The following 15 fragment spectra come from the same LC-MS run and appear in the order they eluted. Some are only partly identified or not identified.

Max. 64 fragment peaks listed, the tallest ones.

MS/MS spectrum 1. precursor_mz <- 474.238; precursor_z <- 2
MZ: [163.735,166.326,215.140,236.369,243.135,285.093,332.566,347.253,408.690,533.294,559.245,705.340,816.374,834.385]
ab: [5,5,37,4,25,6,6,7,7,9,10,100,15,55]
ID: LEGDEKEK, 0.80
Peak labels: y_4 533.294; y_6 705.340; y_7 834.385; b_2 243.135; y_7-H2O 816.374; y_7-H2O^2 408.690; a_2 215.140

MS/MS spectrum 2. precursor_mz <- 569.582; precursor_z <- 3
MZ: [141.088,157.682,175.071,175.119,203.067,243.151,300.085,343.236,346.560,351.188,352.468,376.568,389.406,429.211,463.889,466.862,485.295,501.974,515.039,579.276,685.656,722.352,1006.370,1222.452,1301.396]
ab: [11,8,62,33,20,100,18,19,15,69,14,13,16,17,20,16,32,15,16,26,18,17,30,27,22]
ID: unidentified

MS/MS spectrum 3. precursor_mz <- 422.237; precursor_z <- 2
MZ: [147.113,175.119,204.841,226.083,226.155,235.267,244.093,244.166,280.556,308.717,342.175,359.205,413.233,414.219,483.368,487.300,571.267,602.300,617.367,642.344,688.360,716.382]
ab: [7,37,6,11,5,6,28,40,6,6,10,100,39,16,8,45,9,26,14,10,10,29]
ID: ENIKPSR, 0.70
Peak labels: y_1 175.119; y_3 359.205; y_4 487.300; b_2 244.093; y_3-NH3 342.175; b_2-H2O 226.083; precursor-H2O^2 413.233; int(KP) 226.155

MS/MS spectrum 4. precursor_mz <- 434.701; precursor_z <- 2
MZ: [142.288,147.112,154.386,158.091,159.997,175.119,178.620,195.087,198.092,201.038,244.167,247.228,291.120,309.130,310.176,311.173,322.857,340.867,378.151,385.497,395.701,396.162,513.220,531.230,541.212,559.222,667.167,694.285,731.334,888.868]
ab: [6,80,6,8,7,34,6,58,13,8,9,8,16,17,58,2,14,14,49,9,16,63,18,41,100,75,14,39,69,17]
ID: HGNSYYK, 0.99
Mods: none
Elemental formula: C39H53N11O12
Peak labels: y_1 147.112; y_2 310.176; y_6 731.334; b_2 195.087; b_3 309.130; b_4 396.162; b_5 559.222; b_3-H2O 291.120; b_4-H2O 378.151; b_5-H2O 541.212; a_5 531.230

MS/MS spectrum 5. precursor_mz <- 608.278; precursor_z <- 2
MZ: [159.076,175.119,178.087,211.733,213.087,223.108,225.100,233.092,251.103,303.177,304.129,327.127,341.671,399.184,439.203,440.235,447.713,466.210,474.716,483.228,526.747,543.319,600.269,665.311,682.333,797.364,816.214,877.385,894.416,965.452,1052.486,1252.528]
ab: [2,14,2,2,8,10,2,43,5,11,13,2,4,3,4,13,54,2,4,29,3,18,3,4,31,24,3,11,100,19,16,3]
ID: YSAPDNQHQR, 0.99
Mods: none
Elemental formula: C50H74N18O18
Organism: Arabidopsis thaliana
Peak labels: y_1 175.119; y_2 303.177; y_3 440.235; y_5 682.333; y_5^2 341.671; y_6 797.364; y_6^2 399.184; y_7 894.416; y_7^2 447.713; y_8 965.452; y_8^2 483.228; y_9 1052.486; y_9^2 526.747; b_2 251.103; y_5-NH3 665.311; y_7-NH3 877.385; y_7-NH3^2 439.203; y_8-NH3^2 474.716; b_2-H2O 233.092; b_3-H2O 304.129; a_2 223.108; int(SA) 159.076; int(PD) 213.087; int(PDN) 327.127

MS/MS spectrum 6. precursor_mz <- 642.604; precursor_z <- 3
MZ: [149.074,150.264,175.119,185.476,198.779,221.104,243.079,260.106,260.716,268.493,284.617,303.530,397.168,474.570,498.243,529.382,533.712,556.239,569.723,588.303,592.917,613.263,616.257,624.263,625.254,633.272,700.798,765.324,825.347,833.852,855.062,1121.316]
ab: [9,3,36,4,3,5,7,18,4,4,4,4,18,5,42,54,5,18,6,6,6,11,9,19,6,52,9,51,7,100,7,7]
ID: MQHEQNREEMDAHDR, 0.90
Mods: none
Elemental formula: C74H116N28O29S2
Peak labels: y_1 175.119; y_4 498.243; y_5 613.263; y_11^2 700.798; y_12^2 765.324; y_13^2 833.852; y_13^3 556.239; b_2 260.106; b_3 397.168; y_13-NH3^2 825.347; b_2-NH3 243.079

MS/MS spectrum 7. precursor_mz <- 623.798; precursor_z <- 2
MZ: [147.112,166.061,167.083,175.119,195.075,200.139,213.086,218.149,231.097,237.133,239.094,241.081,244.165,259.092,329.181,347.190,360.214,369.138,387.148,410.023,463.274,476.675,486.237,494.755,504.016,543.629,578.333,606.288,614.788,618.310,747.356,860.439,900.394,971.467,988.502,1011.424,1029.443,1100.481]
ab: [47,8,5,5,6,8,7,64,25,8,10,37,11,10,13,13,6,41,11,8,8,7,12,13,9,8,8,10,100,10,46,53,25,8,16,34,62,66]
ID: EEQIERDEAK, 0.99
Mods: none
Elemental formula: C50H83N15O22
Peak labels: y_1 147.112; y_2 218.149; y_3 347.190; y_5 618.310; y_6 747.356; y_7 860.439; y_8 988.502; y_8^2 494.755; b_2 259.092; b_3 387.148; b_7 900.394; b_8 1029.443; b_9 1100.481; y_2-H2O 200.139; y_3-H2O 329.181; y_8-NH3 971.467; y_8-NH3^2 486.237; b_2-H2O 241.081; b_3-H2O 369.138; b_8-H2O 1011.424; a_2 231.097; precursor-H2O^2 614.788

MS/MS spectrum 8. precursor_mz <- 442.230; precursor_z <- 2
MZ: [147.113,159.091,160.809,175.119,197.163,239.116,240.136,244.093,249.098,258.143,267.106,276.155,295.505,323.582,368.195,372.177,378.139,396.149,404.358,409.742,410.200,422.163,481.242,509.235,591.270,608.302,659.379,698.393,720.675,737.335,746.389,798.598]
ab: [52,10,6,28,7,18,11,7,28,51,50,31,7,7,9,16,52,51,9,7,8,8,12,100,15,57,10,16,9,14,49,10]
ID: HEELVEK, 0.99
Mods: none
Elemental formula: C38H62N10O14
Peak labels: y_1 147.113; y_2 276.155; y_6 746.389; b_2 267.106; b_3 396.149; b_4 509.235; b_5 608.302; b_6 737.335; y_2-H2O 258.143; b_2-H2O 249.098; b_3-H2O 378.139; a_2 239.116; a_4 481.242; int(EEL) 372.177

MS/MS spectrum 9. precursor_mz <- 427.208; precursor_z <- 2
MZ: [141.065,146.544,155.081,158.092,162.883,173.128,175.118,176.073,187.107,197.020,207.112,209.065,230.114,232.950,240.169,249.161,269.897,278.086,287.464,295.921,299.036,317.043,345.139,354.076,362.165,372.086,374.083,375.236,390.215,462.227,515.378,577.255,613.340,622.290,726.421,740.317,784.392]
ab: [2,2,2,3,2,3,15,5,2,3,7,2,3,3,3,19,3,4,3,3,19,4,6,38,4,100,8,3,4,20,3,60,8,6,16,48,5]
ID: IYDSAER, 0.70
Peak labels: y_1 175.118; y_4 462.227; y_5 577.255; y_6 740.317; y_1-NH3 158.092; a_2 249.161

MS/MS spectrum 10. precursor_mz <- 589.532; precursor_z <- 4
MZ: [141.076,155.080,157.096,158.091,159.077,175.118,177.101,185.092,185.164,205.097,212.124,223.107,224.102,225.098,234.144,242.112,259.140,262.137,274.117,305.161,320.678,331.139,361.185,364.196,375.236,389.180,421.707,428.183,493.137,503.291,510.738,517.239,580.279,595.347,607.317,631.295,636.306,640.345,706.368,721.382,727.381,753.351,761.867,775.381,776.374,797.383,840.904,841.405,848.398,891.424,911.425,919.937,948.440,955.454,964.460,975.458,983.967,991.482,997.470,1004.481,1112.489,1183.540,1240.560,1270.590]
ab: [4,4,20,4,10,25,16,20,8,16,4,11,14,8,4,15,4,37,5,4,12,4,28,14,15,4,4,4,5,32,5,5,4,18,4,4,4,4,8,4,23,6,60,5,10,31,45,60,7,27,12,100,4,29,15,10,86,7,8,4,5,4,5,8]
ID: no peptide assigned

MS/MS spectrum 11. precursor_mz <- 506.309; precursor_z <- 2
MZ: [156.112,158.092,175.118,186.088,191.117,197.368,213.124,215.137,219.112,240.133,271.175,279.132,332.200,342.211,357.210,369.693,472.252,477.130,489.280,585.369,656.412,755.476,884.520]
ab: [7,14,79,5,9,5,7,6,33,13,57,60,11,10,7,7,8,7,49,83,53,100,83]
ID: no reliable match

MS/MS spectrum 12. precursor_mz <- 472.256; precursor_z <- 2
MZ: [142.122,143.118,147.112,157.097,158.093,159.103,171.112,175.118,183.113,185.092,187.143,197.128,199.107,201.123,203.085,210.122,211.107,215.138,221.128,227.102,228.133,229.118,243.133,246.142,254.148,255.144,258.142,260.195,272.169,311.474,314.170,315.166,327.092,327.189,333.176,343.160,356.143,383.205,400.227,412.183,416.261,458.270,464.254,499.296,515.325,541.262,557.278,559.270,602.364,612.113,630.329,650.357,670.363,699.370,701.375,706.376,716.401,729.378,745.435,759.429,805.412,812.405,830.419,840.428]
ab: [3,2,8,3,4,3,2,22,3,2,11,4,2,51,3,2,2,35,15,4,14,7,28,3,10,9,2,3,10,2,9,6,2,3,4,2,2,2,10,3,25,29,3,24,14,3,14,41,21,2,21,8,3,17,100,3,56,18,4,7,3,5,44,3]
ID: LEAMVQPR, 0.99
Mods: none
Elemental formula: C40H70N12O12S
Peak labels: y_1 175.118; y_2 272.169; y_3 400.227; y_4 499.296; y_5 630.329; y_6 701.375; y_7 830.419; b_2 243.133; b_3 314.170; y_1-NH3 158.093; y_2-NH3 255.144; y_3-NH3 383.205; y_7-H2O 812.405; a_2 215.138; int(AM) 203.085; int(VQ) 228.133

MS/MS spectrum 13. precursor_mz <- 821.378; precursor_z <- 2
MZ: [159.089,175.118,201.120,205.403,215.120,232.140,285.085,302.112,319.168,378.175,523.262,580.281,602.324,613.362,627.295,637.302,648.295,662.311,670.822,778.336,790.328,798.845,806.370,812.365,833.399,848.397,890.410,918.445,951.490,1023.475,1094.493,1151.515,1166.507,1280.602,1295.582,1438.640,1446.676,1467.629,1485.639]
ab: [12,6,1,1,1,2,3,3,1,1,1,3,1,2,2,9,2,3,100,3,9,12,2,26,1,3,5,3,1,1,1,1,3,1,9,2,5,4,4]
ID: no reliable match

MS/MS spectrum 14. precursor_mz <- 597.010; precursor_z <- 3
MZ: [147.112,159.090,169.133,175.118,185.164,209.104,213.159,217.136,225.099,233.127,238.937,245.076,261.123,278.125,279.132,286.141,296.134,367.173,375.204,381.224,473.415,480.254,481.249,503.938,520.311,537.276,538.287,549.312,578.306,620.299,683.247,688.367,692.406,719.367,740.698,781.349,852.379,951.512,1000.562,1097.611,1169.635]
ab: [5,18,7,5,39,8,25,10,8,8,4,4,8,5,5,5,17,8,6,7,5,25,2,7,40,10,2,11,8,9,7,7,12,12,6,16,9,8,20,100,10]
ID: LVLASHAPPVFHPYIK, 0.85
Mods: none
Elemental formula: C88H133N21O19
Peak labels: y_1 147.112; y_4 520.311; y_8 1000.562; y_9 1097.611; y_9^2 549.312; b_2 213.159; b_7 692.406; a_2 185.164; int(HA) 209.104; int(SH) 225.099; int(PY-CO) 233.127; int(PY) 261.123; int(ASH-H2O) 278.125; int(ASH) 296.134; int(ASHA) 367.173; int(PPVFH) 578.306

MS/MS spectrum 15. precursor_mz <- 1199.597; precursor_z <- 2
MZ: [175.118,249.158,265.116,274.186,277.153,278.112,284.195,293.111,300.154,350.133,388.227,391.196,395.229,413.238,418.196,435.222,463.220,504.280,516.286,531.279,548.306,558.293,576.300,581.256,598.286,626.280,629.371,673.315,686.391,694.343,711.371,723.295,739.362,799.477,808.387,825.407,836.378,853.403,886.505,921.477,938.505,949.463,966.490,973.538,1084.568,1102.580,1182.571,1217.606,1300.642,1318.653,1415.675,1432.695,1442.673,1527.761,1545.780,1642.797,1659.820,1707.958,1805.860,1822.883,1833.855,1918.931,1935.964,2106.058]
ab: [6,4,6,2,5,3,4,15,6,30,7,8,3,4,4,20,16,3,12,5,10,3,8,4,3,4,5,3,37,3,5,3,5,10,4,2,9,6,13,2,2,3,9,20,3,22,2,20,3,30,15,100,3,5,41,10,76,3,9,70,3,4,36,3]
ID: YEGILYNINTDESSIGLQNVR, 0.99
Mods: none
Elemental formula: C104H164N28O37
Peak labels: y_1 175.118; y_2 274.186; y_3 388.227; y_4 516.286; y_5 629.371; y_6 686.391; y_7 799.477; y_8 886.505; y_9 973.538; y_10 1102.580; y_11 1217.606; y_12 1318.653; y_13 1432.695; y_14 1545.780; y_15 1659.820; y_16 1822.883; y_17 1935.964; y_19 2106.058; b_2 293.111; b_3 350.133; b_4 463.220; b_5 576.300; b_6 739.362; b_7 853.403; b_8 966.490; y_10-H2O 1084.568; y_12-H2O 1300.642; y_13-NH3 1415.675; y_14-H2O 1527.761; y_15-NH3 1642.797; y_16-NH3 1805.860; y_17-NH3 1918.931; b_5-H2O 558.293; b_7-NH3 836.378; b_8-NH3 949.463; a_2 265.116; a_4 435.222; a_5 548.306; a_6 711.371; a_7 825.407; int(LY-CO) 249.158; int(LY) 277.153; int(YN) 278.112; int(GIL) 284.195; int(EGI) 300.154; int(LYN) 391.196; int(EGIL) 413.238; int(ILYN) 504.280

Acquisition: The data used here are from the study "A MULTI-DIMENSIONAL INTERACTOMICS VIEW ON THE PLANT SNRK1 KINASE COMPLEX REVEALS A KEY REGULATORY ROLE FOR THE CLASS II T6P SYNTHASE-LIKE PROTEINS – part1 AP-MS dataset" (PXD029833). The sample under study is from Arabidopsis thaliana. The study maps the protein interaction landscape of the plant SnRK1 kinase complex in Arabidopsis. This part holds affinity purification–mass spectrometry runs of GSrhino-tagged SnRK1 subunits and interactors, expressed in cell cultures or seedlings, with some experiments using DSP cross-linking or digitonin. The proteins were cleaved with trypsin.